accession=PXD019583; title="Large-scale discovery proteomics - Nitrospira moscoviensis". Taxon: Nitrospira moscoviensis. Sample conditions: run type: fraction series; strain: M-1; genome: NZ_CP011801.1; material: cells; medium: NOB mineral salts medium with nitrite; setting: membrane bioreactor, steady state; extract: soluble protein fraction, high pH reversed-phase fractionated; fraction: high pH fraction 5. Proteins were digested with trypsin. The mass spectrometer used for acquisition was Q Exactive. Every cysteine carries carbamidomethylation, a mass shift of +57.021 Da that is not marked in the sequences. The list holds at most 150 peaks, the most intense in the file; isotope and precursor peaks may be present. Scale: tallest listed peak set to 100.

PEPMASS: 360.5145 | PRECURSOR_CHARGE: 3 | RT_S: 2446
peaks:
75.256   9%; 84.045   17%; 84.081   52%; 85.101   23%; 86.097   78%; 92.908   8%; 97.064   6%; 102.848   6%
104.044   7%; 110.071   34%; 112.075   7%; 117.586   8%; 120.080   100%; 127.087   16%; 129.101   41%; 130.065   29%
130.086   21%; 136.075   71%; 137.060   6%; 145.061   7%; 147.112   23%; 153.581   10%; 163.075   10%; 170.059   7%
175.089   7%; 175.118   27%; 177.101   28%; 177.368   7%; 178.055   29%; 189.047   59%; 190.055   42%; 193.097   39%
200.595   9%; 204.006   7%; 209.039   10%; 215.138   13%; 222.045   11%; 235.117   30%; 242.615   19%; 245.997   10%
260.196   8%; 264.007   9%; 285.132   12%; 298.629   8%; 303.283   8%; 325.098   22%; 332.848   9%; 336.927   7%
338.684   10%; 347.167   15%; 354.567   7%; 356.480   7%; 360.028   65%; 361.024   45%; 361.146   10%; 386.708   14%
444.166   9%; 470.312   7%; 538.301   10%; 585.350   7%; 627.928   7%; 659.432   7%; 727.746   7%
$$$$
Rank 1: SGYPHFMLK
Confidence in the match: firm, 98%
Runners-up: nothing close
Modified residues: none
Chemical formula: C51H74N12O12S
Calculated mass: 1078.5270 Da
Explained intensity: 37%
Bond coverage: 5 of 8
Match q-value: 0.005
From protein: Glutamine--fructose-6-phosphate aminotransferase [isomerizing] (glmS, A0A0K2GGT3)
Measured neutral mass: 1078.522 Da
Residues whose order the peaks leave open: S1-G2, P4-H5, F6-M7
Annotation: 84.081 K-NH3 immonium, 86.097 L/I immonium, 110.071 H immonium, 120.080 F immonium, 129.101 y_1-H2O, 130.086 y_1-NH3, 136.075 Y immonium, 145.061 b_2, 147.112 y_1, 260.196 y_2, 386.708 y_6++, 538.301 y_4